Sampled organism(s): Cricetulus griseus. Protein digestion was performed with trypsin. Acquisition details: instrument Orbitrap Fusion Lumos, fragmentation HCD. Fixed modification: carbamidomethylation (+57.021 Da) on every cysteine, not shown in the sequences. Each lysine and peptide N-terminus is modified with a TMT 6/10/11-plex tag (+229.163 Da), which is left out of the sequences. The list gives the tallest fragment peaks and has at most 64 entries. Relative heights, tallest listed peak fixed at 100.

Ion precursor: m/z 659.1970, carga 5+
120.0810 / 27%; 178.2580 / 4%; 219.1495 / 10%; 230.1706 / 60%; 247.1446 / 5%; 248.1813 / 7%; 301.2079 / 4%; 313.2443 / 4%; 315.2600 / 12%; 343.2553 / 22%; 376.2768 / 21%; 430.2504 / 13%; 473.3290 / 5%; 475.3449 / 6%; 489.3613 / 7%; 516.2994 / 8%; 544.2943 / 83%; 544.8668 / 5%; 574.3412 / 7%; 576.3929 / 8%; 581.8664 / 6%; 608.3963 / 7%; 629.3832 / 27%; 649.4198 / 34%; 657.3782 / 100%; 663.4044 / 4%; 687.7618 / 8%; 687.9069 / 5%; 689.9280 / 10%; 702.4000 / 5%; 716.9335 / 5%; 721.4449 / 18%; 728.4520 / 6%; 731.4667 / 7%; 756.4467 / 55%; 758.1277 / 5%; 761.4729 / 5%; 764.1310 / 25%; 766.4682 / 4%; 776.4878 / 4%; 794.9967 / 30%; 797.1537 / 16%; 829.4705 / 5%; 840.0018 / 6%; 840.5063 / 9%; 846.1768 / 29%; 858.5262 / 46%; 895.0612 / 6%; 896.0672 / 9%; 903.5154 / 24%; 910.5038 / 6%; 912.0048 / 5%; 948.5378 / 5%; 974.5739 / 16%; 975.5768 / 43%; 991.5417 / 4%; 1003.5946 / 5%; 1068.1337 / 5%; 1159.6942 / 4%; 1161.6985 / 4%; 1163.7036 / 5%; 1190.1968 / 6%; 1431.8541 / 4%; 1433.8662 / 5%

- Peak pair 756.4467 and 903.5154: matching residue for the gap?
  With a residue mass of 147.0684, phenylalanine (F) matches the gap of 147.0687.

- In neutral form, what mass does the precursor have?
  The neutral mass is 3290.949 Da, from (m/z − 1.00728) × 5.

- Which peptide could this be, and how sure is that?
  AENLVFVQTDKPIYKPGQTVK [confident]

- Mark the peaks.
    376.2768 y1
  475.3449 y2
  576.3929 y3
  761.4729 y5
  858.5262 y6
  608.3963 y7^2
  689.9280 y8^2
  794.9967 y10^2
  649.4198 y11^3
  687.7618 y12^3
  721.4449 y13^3
  764.1310 y14^3
  797.1537 y15^3
  846.1768 y16^3
  1431.8541 y19^2
  301.2079 b1
  430.2504 b2
  544.2943 b3
  657.3782 b4
  756.4467 b5
  903.5154 b6
  516.2994 a3
  629.3832 a4
  728.4520 a5
  219.1495 VF-CO internal
  247.1446 VF internal
  574.3412 TDK internal
  702.4000 QTDK internal
  731.4667 KPIY internal
  120.0810 imm(F)
  230.1706 whole tag

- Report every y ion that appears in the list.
  y1, y2, y3, y5, y6, y7, y8, y10, y11, y12, y13, y14, y15, y16 and y19.

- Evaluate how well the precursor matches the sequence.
  Theory gives m/z 659.1956; the error is then +2.2 ppm.

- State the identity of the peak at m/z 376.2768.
  The ion y1 accounts for m/z 376.2768: the last residue (K), charge 1+.